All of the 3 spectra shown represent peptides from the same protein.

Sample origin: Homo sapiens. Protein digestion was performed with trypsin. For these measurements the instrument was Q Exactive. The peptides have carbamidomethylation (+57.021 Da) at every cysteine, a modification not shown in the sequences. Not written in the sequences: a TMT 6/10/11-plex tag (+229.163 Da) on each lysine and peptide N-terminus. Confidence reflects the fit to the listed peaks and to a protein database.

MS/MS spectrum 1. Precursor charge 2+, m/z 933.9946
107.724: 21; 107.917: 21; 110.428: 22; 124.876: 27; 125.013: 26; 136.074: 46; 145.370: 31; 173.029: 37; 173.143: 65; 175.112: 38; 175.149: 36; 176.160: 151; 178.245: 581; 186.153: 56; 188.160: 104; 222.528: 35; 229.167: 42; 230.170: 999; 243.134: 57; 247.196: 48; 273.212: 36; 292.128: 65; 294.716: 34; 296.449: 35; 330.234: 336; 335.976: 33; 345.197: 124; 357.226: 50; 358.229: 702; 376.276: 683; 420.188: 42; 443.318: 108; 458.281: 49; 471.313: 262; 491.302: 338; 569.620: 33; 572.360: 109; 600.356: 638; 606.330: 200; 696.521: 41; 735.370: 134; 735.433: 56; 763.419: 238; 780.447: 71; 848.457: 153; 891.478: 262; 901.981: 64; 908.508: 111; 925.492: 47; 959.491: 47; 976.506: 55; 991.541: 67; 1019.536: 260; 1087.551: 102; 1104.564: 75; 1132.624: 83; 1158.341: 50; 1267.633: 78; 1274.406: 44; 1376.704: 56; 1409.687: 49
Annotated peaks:
ion	m/z
y1+ +K	376.276
y2+ +D	491.302
y3+ +D	606.330
y4+ +E	735.370
y5+ +L	848.457
y6+ +Q	976.506
y7+ +Q	1104.564
y8+ +Y	1267.633
b1+ +Q	358.229
b2+ +L	471.313
b3+ +E	600.356
b4+ +Y	763.419
b5+ +Q	891.478
b6+ +Q	1019.536
b7+ +L	1132.624
y6-NH3+	959.491
y7-NH3+	1087.551
a1+	330.234
a2+	443.318
a3+	572.360
a6+	991.541
int LE	243.134
int YQ	292.128
int YQQ	420.188
Imm-Y	136.074
tag ion	230.170
Top hit: QLEYQQLEDDK
Match confidence: almost certain

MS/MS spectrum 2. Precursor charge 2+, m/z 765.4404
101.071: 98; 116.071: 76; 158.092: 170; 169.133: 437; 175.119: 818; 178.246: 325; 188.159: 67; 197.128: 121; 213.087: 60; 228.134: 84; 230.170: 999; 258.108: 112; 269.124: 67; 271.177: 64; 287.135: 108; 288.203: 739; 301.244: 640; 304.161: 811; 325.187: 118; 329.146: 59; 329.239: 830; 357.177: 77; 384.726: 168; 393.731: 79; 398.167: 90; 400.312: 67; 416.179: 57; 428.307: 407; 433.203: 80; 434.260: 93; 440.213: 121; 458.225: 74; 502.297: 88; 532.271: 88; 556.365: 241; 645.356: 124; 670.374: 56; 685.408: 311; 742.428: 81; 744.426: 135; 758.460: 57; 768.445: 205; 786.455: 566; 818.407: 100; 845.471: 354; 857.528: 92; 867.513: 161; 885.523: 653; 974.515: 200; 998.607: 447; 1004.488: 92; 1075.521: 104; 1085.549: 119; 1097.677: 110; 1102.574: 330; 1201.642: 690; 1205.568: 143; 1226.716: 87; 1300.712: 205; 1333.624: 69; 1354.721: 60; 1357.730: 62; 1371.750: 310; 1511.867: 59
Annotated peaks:
ion	m/z
y1+ +R	175.119
y2+ +E	304.161
y3+ +E	433.203
y4+ +V	532.271
y5+ +L	645.356
y6+ +V	744.426
y7+ +T	845.471
y8+ +E	974.515
y9+ +Q	1102.574
y10+ +V	1201.642
b1+ +V	329.239
b2+ +V	428.307
b3+ +Q	556.365
b4+ +E	685.408
b5+ +T	786.455
b6+ +V	885.523
b7+ +L	998.607
b8+ +V	1097.677
b9+ +E	1226.716
y1-NH3+	158.092
y2-NH3+	287.135
y3-NH3+	416.179
y9-NH3+	1085.549
b5-H2O+	768.445
b6-H2O+	867.513
a1+	301.244
a2+	400.312
a5+	758.460
a6+	857.528
int VQ	228.134
int QE	258.108
int VQE	357.177
int VQET	458.225
Imm-Q	101.071
tag ion	230.170
Top hit: VVQETVLVEER
Match confidence: almost certain

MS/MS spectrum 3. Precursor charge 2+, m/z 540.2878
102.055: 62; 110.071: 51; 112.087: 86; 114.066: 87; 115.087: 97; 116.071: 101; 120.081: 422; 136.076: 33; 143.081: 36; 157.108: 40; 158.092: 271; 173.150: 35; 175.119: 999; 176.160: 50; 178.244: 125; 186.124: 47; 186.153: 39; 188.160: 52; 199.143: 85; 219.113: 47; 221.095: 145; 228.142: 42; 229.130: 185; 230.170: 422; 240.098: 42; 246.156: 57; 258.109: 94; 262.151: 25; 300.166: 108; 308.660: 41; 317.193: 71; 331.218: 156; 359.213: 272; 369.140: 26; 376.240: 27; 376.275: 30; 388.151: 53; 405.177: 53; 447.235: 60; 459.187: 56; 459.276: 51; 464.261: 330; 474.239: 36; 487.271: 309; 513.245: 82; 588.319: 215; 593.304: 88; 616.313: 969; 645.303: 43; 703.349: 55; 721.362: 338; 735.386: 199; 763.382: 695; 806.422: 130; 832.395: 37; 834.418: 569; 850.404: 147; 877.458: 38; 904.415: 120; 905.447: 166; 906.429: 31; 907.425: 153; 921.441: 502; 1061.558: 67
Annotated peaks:
ion	m/z
y1+ +R	175.119
y2+ +A	246.156
y3+ +A	317.193
y4+ +F	464.261
y5+ +E	593.304
y6+ +Q	721.362
b1+ +E	359.213
b2+ +Q	487.271
b3+ +E	616.313
b4+ +F	763.382
b5+ +A	834.418
y1-H2O+	157.108
y1-NH3+	158.092
y2-NH3+	229.130
y3-NH3+	300.166
y4-NH3+	447.235
y6-H2O+	703.349
a1+	331.218
a2+	459.276
a3+	588.319
a4+	735.386
a5+	806.422
int AA-CO	115.087
int AA	143.081
int FA	219.113
int QE-H2O	240.098
int QE	258.109
int QEF	405.177
Imm-E	102.055
Imm-R-NH3	112.087
Imm-F	120.081
tag ion	230.170
Top hit: EQEFAAR
Match confidence: almost certain

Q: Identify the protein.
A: Band 4.1-like protein 3 (EPB41L3, Q9Y2J2).

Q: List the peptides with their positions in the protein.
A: EQEFAAR (66-72), QLEYQQLEDDK (76-86), VVQETVLVEER (851-861).

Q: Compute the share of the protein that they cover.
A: Sequence coverage: 29/1087 residues, 3%.